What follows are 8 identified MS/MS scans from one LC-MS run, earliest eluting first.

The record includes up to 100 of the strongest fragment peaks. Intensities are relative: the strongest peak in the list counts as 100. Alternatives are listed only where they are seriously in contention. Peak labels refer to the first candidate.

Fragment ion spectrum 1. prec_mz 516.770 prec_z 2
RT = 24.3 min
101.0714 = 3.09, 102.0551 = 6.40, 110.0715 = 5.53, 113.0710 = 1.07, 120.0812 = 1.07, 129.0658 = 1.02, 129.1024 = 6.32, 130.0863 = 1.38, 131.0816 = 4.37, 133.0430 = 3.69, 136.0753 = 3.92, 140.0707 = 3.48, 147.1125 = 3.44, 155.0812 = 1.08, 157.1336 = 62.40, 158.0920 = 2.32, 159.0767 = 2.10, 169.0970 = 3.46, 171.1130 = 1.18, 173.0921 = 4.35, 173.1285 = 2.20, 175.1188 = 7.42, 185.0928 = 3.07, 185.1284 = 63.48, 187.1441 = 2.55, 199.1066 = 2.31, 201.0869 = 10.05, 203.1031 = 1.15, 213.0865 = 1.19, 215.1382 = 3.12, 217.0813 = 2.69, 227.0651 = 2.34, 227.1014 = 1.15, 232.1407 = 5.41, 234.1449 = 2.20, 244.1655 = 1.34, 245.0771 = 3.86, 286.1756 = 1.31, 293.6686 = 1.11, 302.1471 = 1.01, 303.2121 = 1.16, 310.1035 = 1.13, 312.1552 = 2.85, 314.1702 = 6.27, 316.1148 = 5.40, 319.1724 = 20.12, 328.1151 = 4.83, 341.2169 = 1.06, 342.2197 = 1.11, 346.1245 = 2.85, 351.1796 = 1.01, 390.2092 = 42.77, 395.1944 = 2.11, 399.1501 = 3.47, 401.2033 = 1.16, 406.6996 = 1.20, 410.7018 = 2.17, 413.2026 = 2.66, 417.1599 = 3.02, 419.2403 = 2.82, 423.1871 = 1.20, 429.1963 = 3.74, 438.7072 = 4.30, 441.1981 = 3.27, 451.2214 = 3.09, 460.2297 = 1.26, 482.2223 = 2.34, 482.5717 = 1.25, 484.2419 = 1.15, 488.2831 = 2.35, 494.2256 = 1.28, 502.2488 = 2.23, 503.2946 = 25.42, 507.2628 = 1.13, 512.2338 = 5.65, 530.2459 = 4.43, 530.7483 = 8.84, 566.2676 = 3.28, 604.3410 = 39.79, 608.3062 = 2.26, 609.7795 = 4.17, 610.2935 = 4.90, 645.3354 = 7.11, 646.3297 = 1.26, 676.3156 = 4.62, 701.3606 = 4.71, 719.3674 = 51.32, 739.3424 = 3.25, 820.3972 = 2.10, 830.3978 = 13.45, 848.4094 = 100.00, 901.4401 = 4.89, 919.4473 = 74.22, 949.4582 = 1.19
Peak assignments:
175.1188  y1 +R
232.1407  y2 +G
319.1724  y3 +S
390.2092  y4 +A
503.2946  y5 +L
604.3410  y6 +T
719.3674  y7 +D
848.4094  y8 +E
919.4473  y9 +A
460.2297  y9++
185.1284  b2 +IA
314.1702  b3 +E
429.1963  b4 +D
530.2459  b5 +T
158.0920  y1-NH3
302.1471  y3-NH3
293.6686  y6-H2O++
701.3606  y7-H2O
351.1796  y7-H2O++
830.3978  y8-H2O
901.4401  y9-H2O
451.2214  y9-H2O++
512.2338  b5-H2O
157.1336  a2
286.1756  a3
401.2033  a4
502.2488  a5
131.0816  AS-CO internal
159.0767  AS internal
173.0921  AE-CO internal
187.1441  TL-CO internal
201.0869  AE internal
215.1382  TL internal
217.0813  DT internal
227.0651  ED-H2O internal
245.0771  ED internal
316.1148  AED internal
328.1151  EDT-H2O internal
346.1245  EDT internal
417.1599  AEDT internal
102.0551  imm(E)
Sequences that fit:
1. IAEDTLASGR: confident
Modifications: none; Chemical formula: C42H73N13O17; Order not shown by the fragments: none

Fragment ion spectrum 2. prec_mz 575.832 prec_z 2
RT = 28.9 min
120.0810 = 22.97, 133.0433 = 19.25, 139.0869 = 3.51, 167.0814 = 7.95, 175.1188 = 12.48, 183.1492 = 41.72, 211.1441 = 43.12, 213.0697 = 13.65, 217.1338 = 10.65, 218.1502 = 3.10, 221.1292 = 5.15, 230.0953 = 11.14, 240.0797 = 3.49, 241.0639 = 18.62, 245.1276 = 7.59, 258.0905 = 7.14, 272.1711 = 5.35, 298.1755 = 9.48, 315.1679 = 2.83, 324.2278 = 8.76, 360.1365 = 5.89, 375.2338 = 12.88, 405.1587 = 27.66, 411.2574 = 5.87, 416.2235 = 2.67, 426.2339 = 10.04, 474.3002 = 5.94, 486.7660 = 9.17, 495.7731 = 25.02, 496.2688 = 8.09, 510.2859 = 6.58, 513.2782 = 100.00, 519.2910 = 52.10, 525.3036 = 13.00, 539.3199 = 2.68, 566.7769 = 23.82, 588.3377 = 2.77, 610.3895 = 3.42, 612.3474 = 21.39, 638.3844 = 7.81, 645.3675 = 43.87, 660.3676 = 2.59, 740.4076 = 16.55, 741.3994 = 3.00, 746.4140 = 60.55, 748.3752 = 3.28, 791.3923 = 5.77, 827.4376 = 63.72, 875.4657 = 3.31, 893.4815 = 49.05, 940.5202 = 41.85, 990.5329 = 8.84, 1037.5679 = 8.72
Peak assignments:
175.1188  y1 +R
272.1711  y2 +P
416.2235  y4 +GS
513.2782  y5 +P
612.3474  y6 +V
740.4076  y7 +Q
827.4376  y8 +S
940.5202  y9 +L
1037.5679  y10 +P
519.2910  y10++
211.1441  b2 +LP
324.2278  b3 +L
411.2574  b4 +S
539.3199  b5 +Q
638.3844  b6 +V
510.2859  y10-H2O++
183.1492  a2
610.3895  a6
298.1755  PLS internal
315.1679  SQV internal
426.2339  PLSQ internal
525.3036  PLSQV internal
Sequences that fit:
1. LPLSQVPGSPR: confident
Modifications: none; Chemical formula: C51H87N15O15; Order not shown by the fragments: G8-S9
Apparently also in the isolation window: C[Carbamidomethyl]PFTGNVSIR, charge 2, m/z 575.79; its peaks: b2 258.0905, y3 375.2338, b3 405.1587, y4 474.3002, y6 645.3675, y7 746.4140, y8 893.4815, y9 990.5329

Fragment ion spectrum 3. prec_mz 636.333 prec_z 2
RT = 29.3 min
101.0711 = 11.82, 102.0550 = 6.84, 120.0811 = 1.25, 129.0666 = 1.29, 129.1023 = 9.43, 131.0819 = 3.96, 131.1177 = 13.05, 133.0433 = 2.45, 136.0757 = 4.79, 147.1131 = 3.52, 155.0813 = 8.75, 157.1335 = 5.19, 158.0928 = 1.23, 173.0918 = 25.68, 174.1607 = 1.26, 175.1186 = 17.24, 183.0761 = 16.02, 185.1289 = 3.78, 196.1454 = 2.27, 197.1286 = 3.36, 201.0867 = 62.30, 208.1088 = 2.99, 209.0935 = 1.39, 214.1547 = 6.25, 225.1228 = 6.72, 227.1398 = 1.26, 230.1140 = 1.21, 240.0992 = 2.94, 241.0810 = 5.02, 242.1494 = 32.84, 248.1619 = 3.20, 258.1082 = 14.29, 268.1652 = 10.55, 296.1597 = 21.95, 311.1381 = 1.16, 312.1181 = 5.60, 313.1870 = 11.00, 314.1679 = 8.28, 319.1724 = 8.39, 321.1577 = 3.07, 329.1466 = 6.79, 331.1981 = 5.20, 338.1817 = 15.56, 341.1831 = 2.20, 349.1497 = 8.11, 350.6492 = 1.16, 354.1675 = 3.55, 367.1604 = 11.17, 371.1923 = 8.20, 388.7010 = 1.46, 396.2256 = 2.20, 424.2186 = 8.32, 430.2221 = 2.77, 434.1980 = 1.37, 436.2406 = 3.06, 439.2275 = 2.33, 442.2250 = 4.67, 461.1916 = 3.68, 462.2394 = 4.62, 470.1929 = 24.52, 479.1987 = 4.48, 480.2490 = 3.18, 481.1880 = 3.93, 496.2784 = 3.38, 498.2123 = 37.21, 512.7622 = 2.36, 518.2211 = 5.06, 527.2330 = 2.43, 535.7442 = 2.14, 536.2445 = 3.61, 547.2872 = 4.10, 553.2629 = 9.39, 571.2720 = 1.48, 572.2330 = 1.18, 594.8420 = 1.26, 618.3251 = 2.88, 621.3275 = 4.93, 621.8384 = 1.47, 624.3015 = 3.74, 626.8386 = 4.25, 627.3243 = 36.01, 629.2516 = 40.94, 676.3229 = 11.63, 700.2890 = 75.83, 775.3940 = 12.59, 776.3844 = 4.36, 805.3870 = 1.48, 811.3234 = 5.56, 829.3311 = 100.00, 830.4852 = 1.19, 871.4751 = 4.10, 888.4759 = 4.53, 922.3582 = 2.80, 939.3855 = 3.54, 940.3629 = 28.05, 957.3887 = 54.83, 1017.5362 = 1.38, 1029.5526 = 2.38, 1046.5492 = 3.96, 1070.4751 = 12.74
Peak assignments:
175.1186  y1 +R
319.1724  y3 +SG
434.1980  y4 +D
547.2872  y5 +I
676.3229  y6 +E
775.3940  y7 +V
888.4759  y8 +L
1046.5492  y10 +GT
158.0928  y1-NH3
208.1088  b2-H2O
209.0935  b2-NH3
367.1604  b4-NH3
480.2490  b5-NH3
101.0711  a1
627.3243  precursor-H2O++
102.0550  imm(E)
Sequences that fit:
1. QPGTLVEIDSGR: probable
Modifications: none; Chemical formula: C53H90N16O20; Order not shown by the fragments: Q1-P2, G3-T4, S10-G11
Apparently also in the isolation window: EALQEAMC[Carbamidomethyl]YR, charge 2, m/z 635.78; its peaks: b2 201.0867, b3 314.1679, y2 338.1817, y3 498.2123, b5 571.2720, y4 629.2516, y5 700.2890, y6 829.3311, y7 957.3887, y8 1070.4751

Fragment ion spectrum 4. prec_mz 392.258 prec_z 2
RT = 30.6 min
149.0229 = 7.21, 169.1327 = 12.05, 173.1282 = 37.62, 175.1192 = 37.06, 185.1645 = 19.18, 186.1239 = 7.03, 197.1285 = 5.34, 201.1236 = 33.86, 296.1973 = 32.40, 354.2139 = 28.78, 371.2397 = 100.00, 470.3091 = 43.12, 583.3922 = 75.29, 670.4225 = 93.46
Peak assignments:
175.1192  y1 +R
371.2397  y3 +PV
470.3091  y4 +V
583.3922  y5 +L
670.4225  y6 +S
201.1236  b2 +LS
354.2139  y3-NH3
296.1973  b3-H2O
173.1282  a2
169.1327  VP-CO internal
197.1285  VP internal
Sequences that fit:
1. LSLVPVR: confident
Modifications: none; Chemical formula: C36H66N10O9; Order not shown by the fragments: P5-V6

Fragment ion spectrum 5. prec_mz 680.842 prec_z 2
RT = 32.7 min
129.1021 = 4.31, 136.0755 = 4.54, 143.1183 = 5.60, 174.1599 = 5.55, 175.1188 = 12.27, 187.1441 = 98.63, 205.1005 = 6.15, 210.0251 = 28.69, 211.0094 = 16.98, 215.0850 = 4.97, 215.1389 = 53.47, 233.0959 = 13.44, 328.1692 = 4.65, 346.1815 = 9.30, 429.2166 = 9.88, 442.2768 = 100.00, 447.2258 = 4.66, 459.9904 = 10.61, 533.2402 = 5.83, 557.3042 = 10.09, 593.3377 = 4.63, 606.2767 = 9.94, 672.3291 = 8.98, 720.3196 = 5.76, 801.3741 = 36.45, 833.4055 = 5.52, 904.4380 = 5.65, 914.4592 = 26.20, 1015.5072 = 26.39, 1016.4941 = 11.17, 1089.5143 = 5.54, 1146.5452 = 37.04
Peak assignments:
175.1188  y1 +R
442.2768  y4 +PGL
557.3042  y5 +D
672.3291  y6 +D
801.3741  y7 +E
914.4592  y8 +I
1015.5072  y9 +T
1146.5452  y10 +M
215.1389  b2 +TI
346.1815  b3 +M
447.2258  b4 +T
328.1692  b3-H2O
429.2166  b4-H2O
187.1441  a2
205.1005  MT-CO internal
215.0850  MT-H2O internal
233.0959  MT internal
Sequences that fit:
1. TIMTIEDDPGLR: confident
Modifications: none; Chemical formula: C57H97N15O21S; Order not shown by the fragments: T1-I2, P9-L11

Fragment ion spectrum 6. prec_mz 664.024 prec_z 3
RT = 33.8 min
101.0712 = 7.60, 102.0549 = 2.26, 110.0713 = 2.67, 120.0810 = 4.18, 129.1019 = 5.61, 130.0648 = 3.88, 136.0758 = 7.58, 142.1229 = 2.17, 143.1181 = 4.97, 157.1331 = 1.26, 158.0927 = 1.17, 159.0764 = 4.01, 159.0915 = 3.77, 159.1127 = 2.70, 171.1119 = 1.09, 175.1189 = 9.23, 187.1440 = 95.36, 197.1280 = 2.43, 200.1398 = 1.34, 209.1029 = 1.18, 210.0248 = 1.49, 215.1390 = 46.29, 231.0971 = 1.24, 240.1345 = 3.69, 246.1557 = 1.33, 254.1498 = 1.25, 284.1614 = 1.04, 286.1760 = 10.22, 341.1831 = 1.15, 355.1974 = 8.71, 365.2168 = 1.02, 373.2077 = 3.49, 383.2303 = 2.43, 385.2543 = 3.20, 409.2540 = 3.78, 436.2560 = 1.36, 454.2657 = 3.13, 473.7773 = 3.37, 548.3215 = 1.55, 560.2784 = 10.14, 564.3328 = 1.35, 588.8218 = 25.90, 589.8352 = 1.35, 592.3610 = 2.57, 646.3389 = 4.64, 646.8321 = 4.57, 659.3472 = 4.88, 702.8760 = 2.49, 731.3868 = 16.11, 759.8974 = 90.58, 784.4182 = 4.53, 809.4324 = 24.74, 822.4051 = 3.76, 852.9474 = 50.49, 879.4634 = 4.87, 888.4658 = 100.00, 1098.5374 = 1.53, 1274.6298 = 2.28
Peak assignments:
175.1189  y1 +R
385.2543  y3 +PL
548.3215  y4 +Y
409.2540  y6++ +IR
473.7773  y7++ +E
588.8218  y9++ +TE
646.3389  y10++ +D
702.8760  y11++ +I
731.3868  y12++ +G
759.8974  y13++ +G
809.4324  y14++ +V
852.9474  y15++ +S
888.4658  y16++ +A
215.1390  b2 +TL
286.1760  b3 +A
373.2077  b4 +S
158.0927  y1-NH3
1274.6298  y10-NH3
879.4634  y16-H2O++
197.1280  b2-H2O
355.1974  b4-H2O
454.2657  b5-H2O
187.1440  a2
143.1181  GI-CO internal
159.0764  AS internal
171.1119  GI internal
231.0971  TE internal
102.0549  imm(E)
136.0758  imm(Y)
Sequences that fit:
1. TLASVGGIDTEEIRYPLR: confident
Modifications: none; Chemical formula: C87H144N24O29; Order not shown by the fragments: T1-L2, T10-E11, I13-R14, P16-L17

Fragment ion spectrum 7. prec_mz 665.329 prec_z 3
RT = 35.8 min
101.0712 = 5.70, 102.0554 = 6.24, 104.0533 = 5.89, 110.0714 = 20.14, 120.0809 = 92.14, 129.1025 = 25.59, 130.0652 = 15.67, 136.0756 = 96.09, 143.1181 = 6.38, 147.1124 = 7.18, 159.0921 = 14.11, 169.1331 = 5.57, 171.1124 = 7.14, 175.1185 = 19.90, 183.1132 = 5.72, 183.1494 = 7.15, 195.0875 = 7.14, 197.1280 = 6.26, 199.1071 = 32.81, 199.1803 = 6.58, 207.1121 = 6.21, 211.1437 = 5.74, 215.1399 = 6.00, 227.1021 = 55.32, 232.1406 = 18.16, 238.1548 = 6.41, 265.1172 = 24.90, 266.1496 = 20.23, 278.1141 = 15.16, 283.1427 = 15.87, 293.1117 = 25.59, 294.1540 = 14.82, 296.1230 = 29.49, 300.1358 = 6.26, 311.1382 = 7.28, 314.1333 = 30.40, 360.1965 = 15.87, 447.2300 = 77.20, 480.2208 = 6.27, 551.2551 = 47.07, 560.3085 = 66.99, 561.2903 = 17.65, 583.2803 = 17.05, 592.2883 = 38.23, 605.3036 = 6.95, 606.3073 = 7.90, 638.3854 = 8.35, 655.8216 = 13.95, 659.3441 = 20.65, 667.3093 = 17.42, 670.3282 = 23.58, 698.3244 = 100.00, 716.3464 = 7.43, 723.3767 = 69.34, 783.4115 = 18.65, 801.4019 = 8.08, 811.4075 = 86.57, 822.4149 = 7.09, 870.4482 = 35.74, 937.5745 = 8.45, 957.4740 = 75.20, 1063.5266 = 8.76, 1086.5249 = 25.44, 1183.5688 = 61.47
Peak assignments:
175.1185  y1 +R
232.1406  y2 +G
360.1965  y3 +Q
447.2300  y4 +S
560.3085  y5 +L
723.3767  y6 +Y
870.4482  y7 +F
957.4740  y8 +S
1086.5249  y9 +E
1183.5688  y10 +P
592.2883  y10++
195.0875  b2 +GH
294.1540  b3 +V
480.2208  b5 +DA
551.2551  b6 +A
698.3244  b7 +F
811.4075  b8 +L
583.2803  y10-H2O++
670.3282  a7
783.4115  a8
183.1494  LP-CO internal
199.1071  PE-CO internal
211.1437  LP internal
227.1021  PE internal
283.1427  FY-CO internal
296.1230  PES-H2O internal
311.1382  FY internal
314.1333  PES internal
101.0712  imm(Q)
102.0554  imm(E)
110.0714  imm(H)
120.0809  imm(F)
136.0756  imm(Y)
Sequences that fit:
1. GHVDAAFLPESFYLSQGR: confident
Modifications: none; Chemical formula: C91H132N24O27; Order not shown by the fragments: G1-H2, D4-A5

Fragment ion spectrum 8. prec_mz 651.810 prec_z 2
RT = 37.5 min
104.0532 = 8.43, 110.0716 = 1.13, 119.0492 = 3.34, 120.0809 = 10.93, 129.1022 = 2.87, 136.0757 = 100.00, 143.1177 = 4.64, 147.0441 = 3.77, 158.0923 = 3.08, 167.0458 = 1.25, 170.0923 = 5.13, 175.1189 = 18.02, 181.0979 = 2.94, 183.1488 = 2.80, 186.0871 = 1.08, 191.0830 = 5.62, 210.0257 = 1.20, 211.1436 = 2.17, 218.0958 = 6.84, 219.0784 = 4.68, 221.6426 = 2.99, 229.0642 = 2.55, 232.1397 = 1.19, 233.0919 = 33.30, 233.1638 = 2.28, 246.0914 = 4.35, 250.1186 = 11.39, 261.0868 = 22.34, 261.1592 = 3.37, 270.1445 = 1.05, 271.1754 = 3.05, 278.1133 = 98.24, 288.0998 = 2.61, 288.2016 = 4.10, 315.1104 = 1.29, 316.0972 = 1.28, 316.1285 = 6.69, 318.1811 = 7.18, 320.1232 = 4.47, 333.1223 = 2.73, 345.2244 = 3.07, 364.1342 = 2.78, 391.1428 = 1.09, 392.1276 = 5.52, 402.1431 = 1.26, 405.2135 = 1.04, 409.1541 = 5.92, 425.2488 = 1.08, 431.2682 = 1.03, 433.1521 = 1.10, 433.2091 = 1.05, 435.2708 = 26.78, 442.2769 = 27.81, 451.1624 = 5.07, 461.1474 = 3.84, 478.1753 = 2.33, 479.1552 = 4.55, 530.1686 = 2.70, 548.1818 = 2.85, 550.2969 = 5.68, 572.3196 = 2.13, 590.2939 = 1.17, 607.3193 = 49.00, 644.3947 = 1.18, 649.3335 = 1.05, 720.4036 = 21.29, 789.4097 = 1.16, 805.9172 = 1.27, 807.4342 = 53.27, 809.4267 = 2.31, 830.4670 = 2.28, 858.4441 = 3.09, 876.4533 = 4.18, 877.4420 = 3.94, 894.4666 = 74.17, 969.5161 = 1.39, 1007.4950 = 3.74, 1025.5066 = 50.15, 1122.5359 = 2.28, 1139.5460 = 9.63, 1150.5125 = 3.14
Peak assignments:
175.1189  y1 +R
288.2016  y2 +L
435.2708  y3 +F
550.2969  y4 +D
607.3193  y5 +G
720.4036  y6 +I
807.4342  y7 +S
894.4666  y8 +S
1025.5066  y9 +M
1139.5460  y10 +N
278.1133  b2 +YN
409.1541  b3 +M
158.0923  y1-NH3
271.1754  y2-NH3
590.2939  y5-NH3
876.4533  y8-H2O
877.4420  y8-NH3
1007.4950  y9-H2O
261.0868  b2-NH3
391.1428  b3-H2O
392.1276  b3-NH3
478.1753  b4-H2O
479.1552  b4-NH3
250.1186  a2
191.0830  MS-CO internal
218.0958  NM-CO internal
219.0784  MS internal
233.1638  FL-CO internal
246.0914  NM internal
261.1592  FL internal
315.1104  NMS-H2O internal
320.1232  GDF internal
333.1223  NMS internal
433.2091  IGDF internal
104.0532  imm(M)
120.0809  imm(F)
136.0757  imm(Y)
Sequences that fit:
1. YNMSSIGDFLR: confident
Modifications: none; Chemical formula: C57H87N15O18S; Order not shown by the fragments: none

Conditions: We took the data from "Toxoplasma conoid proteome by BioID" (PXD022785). The sample is from Toxoplasma gondii RH. Recorded for this sample: strain: RH Δku80 TATi; material: tachyzoites; treatment: biotin; dose: 150 µM; time: 24 h; medium: ED1 medium in human foreskin fibroblasts; extract: streptavidin pulldown. Proteolysis was carried out with trypsin. For these measurements the instrument was Q Exactive.